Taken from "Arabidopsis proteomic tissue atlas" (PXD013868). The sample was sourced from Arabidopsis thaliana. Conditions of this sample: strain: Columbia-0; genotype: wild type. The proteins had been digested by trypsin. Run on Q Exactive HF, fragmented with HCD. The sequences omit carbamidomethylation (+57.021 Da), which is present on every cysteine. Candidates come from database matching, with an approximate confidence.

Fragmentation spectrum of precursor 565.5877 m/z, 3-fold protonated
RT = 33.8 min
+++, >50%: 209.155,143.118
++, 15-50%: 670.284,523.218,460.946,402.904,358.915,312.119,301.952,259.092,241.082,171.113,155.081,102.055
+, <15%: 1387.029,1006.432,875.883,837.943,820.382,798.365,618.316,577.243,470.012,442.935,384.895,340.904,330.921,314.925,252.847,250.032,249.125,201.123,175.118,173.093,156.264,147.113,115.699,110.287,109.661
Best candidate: AVEELM[Oxidation]GESDDAKER
Match confidence: good, 90%
Could also be: nothing close
Elemental formula: C67H111N19O30S
Precursor mass error: -3.1 ppm
Matched intensity: 26%
Neutral mass: 1693.741 Da
Residues whose order the peaks leave open: A1-V2, E3-L5, G7-E8, S9-D10, D11-E14
Annotation: 143.118 [a2] | 171.113 [b2] | 102.055 [E immonium] | 618.316 [y5] | 1006.432 [y9] | 820.382 [y7] | 175.118 [y1] | 577.243 [y10^2]